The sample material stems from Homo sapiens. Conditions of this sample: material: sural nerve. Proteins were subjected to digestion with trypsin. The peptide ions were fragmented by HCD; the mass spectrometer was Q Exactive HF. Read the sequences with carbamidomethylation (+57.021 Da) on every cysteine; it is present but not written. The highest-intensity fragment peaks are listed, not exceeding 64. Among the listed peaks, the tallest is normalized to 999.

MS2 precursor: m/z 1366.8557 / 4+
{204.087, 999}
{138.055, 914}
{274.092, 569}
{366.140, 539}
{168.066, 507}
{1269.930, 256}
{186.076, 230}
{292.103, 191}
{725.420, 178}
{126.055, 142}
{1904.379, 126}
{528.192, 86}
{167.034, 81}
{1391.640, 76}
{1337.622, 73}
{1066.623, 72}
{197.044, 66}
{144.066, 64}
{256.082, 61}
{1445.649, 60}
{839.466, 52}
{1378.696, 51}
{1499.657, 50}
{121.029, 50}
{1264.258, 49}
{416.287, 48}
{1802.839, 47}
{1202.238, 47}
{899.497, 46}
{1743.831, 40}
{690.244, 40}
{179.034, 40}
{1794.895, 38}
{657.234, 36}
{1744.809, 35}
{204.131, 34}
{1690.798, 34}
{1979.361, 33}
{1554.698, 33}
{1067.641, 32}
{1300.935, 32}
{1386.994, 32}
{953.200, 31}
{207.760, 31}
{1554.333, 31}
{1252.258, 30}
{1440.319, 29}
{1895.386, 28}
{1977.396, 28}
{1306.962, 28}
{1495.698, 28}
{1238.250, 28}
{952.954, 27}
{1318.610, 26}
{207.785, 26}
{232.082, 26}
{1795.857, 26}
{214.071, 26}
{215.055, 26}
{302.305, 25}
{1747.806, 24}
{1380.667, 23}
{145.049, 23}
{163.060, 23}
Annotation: 204.09 (HexNAc) | 138.06 (HexNAc fragment) | 366.14 (HexHexNAc) | 168.07 (HexNAc-2H2O) | 1269.93 (Y1+++) | 186.08 (HexNAc-H2O) | 725.42 (y7) | 1904.38 (Y1++) | 528.19 (Hex2HexNAc) | 1391.64 (Y3+++) | 1337.62 (Y2+++) | 1066.62 (y10) | 144.07 (HexNAc fragment) | 1445.65 (Y4+++) | 839.47 (y8) | 1378.70 (b12) | 416.29 (y4) | 1802.84 (Y0++) | 1202.24 (Y0+++) | 899.50 (b8) | 1743.83 (b15) | 204.13 (y2) | 1318.61 (Y1+Fuc+++)
Plausible peptides:
1. WKDGSIVIHNLDYSDNGTFTCDVKNPPDIVGK, glycosylated (about 1858 Da of glycan, composition uncertain), taking the precursor as the M+2 isotope peak, probability 0.90